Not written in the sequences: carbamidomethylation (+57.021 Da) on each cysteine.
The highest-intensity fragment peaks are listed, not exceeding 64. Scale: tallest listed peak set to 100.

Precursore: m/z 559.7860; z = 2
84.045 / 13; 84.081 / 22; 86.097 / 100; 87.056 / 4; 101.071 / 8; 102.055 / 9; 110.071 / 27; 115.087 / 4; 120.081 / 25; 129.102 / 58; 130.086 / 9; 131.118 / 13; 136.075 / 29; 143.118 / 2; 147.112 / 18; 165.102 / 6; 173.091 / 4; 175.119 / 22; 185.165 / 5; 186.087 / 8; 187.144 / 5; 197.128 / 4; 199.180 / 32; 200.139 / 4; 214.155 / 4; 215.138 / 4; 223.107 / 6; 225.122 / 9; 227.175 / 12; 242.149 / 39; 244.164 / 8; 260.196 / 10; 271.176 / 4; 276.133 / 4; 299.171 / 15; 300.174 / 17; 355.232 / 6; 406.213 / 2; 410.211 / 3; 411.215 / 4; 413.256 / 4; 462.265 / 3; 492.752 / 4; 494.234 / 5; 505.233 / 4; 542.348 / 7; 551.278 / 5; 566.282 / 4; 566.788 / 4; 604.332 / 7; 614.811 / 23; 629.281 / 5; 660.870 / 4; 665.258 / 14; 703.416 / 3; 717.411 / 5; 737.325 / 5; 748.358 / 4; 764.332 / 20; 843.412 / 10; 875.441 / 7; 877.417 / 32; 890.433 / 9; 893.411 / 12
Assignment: IQIVCAGSDR
Probability correct: 99%
Lower-ranked matches: nothing close
Calculated monoisotopic mass: 1117.5550 Da
Explained intensity: 35%
Cleavages seen: 5 of 9
Taxon: Nasonia vitripennis
Order not fixed by the main ion series: I1-Q2, A6-D9
Fragment ions:
- 86.097: imm(L/I)
- 242.149: b2
- 877.417: y8
- 175.119: y1
- 764.332: y7
- 665.258: y6
- 84.045: imm(Q-NH3)
- 225.122: b2-NH3
- 101.071: imm(Q)
- 355.232: b3
- 494.234: y9-H2O^2
- 505.233: y5
- 214.155: a2

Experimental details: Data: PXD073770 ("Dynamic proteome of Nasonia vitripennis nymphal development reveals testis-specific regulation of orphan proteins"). The biological source of the sample is Nasonia vitripennis. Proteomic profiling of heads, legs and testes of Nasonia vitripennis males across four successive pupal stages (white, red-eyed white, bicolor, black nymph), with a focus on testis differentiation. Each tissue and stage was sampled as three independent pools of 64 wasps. The digest was prepared with trypsin. The instrument used was Q Exactive HF.